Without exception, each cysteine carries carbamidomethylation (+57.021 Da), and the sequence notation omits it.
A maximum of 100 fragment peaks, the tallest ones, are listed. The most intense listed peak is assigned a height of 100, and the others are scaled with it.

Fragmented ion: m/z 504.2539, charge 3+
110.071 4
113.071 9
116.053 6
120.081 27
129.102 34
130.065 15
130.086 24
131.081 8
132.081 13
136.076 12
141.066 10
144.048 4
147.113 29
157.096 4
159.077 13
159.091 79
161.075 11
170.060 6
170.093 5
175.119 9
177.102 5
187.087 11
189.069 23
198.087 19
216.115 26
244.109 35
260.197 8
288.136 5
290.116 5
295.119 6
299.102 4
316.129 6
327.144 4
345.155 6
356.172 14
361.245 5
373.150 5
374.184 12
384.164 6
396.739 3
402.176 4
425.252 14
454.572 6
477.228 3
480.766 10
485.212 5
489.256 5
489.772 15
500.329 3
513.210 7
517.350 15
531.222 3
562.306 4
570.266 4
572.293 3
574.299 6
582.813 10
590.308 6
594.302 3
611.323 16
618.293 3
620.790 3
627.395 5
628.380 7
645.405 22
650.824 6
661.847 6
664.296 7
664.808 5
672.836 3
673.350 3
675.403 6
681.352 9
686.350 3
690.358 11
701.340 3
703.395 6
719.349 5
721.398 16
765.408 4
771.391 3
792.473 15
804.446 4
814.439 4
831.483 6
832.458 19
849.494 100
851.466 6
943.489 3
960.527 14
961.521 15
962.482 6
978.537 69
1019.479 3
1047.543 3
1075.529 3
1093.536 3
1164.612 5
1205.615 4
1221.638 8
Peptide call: MGTGWEGFQRTLK
P(correct): 99%
Other contenders: none close
PTMs: none
Chemical formula: C67H103N19O19S
Calculated monoisotopic mass: 1509.7398 Da
Error: +0.0 ppm
Backbone bonds with an ion: 12 of 12
Neutral mass: 1509.740 Da
Stretches of unproven order: none
Peaks accounted for: 147.113 y1 | 260.197 y2 | 361.245 y3 | 517.350 y4 | 645.405 y5 | 792.473 y6 | 396.739 y6++ | 849.494 y7 | 425.252 y7++ | 978.537 y8 | 489.772 y8++ | 1164.612 y9 | 582.813 y9++ | 1221.638 y10 | 611.323 y10++ | 661.847 y11++ | 690.358 y12++ | 189.069 b2 | 290.116 b3 | 129.102 y1-H2O | 130.086 y1-NH3 | 627.395 y5-H2O | 628.380 y5-NH3 | 831.483 y7-H2O | 960.527 y8-H2O | 480.766 y8-H2O++ | 574.299 y9-NH3++ | 681.352 y12-H2O++ | 161.075 a2 | 131.081 internal GT-CO | 141.066 internal GT-H2O | 159.077 internal GT | 216.115 internal GW-CO | 244.109 internal GW | 288.136 internal WE-CO | 316.129 internal WE | 327.144 internal TGW-H2O | 345.155 internal TGW | 373.150 internal GWE | 402.176 internal GTGW | 489.256 internal GFQR | 120.081 F immonium | 159.091 W immonium

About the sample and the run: The sample: run type: standard. Note that fragmentation was by HCD. These are synthetic peptides, not a digest.